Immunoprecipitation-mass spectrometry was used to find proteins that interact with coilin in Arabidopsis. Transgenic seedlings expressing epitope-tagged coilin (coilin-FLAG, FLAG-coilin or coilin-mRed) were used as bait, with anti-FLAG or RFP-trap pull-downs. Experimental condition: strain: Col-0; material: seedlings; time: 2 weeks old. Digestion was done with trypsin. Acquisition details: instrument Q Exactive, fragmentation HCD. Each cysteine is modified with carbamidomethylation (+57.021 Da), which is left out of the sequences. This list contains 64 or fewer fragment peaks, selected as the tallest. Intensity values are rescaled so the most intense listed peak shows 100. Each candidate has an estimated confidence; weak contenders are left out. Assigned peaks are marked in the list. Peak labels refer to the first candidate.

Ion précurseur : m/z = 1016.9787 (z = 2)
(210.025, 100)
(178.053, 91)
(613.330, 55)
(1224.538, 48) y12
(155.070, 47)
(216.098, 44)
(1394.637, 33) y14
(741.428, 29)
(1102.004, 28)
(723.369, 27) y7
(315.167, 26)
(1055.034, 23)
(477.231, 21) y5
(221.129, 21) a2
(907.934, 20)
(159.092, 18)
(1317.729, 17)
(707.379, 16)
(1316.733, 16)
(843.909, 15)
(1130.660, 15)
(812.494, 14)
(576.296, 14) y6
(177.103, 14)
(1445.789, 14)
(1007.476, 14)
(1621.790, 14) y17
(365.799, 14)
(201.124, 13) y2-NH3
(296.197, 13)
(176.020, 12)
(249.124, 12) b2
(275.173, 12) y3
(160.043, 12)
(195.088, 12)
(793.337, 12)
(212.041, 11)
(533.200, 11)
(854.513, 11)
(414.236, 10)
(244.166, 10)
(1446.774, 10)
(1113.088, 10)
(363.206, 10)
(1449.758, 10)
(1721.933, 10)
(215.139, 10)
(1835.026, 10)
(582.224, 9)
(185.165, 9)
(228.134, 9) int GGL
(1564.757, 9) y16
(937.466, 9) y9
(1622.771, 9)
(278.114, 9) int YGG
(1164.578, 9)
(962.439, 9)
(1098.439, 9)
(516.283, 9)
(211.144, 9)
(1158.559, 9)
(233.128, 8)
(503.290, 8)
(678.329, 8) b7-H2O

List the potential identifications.
TFYGGLGIGDDDVFVSDGAK
Certainty: near certain, 99%